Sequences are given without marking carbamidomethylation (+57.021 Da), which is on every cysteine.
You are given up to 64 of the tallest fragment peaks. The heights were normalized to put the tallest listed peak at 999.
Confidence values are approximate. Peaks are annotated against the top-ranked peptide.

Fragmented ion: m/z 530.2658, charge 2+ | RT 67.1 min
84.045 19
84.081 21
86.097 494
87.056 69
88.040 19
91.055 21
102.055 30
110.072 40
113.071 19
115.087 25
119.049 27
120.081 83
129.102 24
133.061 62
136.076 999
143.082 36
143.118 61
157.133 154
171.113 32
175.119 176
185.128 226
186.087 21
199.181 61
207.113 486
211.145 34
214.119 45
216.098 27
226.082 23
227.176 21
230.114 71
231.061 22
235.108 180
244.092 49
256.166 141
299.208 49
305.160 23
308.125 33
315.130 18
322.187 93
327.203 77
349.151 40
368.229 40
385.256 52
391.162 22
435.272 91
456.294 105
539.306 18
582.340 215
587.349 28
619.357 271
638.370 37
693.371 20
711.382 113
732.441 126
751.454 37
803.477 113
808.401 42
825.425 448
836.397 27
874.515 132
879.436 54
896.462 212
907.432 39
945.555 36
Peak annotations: 84.045: immonium E-H2O | 86.097: immonium L/I | 87.056: immonium N | 102.055: immonium E | 120.081: immonium F | 136.076: immonium Y | 175.119: y1 | 186.087: internal AN | 207.113: a2 | 216.098: internal NE-CO | 226.082: internal NE-H2O | 235.108: b2 | 244.092: internal NE | 305.160: y2-NH3 | 315.130: internal ANE | 322.187: y2 | 349.151: b3 | 391.162: internal NEF | 435.272: y3 | 582.340: y4 | 693.371: y5-H2O | 711.382: y5 | 808.401: y6-NH3 | 825.425: y6 | 879.436: y7-NH3 | 896.462: y7
First choice: YANEFIFR
Certainty: 0.99
Next best: none in contention
Mods: none
Elemental formula: C51H70N12O13
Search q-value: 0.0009
Precursor neutral mass: 1058.517 Da
Probably mixed in: LAAALYAPLR, 2+, precursor 529.82. Ions: 185.128: b2 | 256.166: b3 | 327.203: b4 | 385.256: y3 | 456.294: y4 | 619.357: y5 | 732.441: y6 | 803.477: y7 | 874.515: y8 | 945.555: y9

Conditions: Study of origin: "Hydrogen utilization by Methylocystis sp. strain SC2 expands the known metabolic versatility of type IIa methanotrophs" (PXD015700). The sample is from Methylocystis hydrogenophila. The study tests whether the type IIa methanotroph Methylocystis sp. strain SC2 can use hydrogen together with methane to raise biomass and protein yield. Cultures were grown at different CH4/O2 ratios with or without added H2, and their proteomes were compared by label-free proteomics. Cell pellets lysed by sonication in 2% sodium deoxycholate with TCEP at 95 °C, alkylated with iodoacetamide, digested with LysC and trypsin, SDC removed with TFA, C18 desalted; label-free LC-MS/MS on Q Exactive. Sample conditions: strain: SC2; material: cells. Peptides were generated by digestion with trypsin. Data acquired on Q Exactive.